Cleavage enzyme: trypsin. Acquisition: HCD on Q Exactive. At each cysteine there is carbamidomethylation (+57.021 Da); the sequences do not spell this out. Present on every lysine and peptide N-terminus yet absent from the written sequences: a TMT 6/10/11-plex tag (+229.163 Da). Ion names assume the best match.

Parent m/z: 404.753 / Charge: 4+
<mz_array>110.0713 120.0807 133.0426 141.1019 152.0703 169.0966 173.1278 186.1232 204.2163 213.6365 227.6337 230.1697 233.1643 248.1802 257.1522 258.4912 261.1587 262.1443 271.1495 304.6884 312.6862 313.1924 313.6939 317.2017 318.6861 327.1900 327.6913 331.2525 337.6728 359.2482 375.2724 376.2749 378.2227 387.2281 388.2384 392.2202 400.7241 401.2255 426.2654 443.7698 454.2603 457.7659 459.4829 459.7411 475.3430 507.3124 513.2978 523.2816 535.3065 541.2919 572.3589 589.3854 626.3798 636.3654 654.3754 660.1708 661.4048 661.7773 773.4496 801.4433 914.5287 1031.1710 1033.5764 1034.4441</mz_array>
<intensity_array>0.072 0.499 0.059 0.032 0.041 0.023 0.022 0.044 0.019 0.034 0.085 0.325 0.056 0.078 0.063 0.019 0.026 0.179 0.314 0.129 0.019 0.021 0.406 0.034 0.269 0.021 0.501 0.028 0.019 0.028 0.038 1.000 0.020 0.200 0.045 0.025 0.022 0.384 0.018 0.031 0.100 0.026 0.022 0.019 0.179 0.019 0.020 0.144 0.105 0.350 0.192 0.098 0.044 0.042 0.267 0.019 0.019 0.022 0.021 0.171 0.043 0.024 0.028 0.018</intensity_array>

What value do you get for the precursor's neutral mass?
Computed: 1614.983 Da. Method: (m/z − 1.00728) × 4.

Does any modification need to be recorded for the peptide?
Modifications to report: none.

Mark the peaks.
376.2749 is y1, 475.3430 is y2, 589.3854 is y3, 317.2017 is b1, 454.2603 is b2, 227.6337 is b2^2, 541.2919 is b3, 271.1495 is b3^2, 654.3754 is b4, 327.6913 is b4^2, 801.4433 is b5, 401.2255 is b5^2, 914.5287 is b6, 457.7659 is b6^2, 359.2482 is y1-NH3, 572.3589 is y3-NH3, 523.2816 is b3-H2O, 262.1443 is b3-H2O^2, 636.3654 is b4-H2O, 318.6861 is b4-H2O^2, 392.2202 is b5-H2O^2, 426.2654 is a2, 513.2978 is a3, 626.3798 is a4, 773.4496 is a5, 233.1643 is internal IF-CO, 261.1587 is internal IF, 110.0713 is Imm-H, 120.0807 is Imm-F, 230.1697 is whole tag

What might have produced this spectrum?
SHSIFLINVK - 99%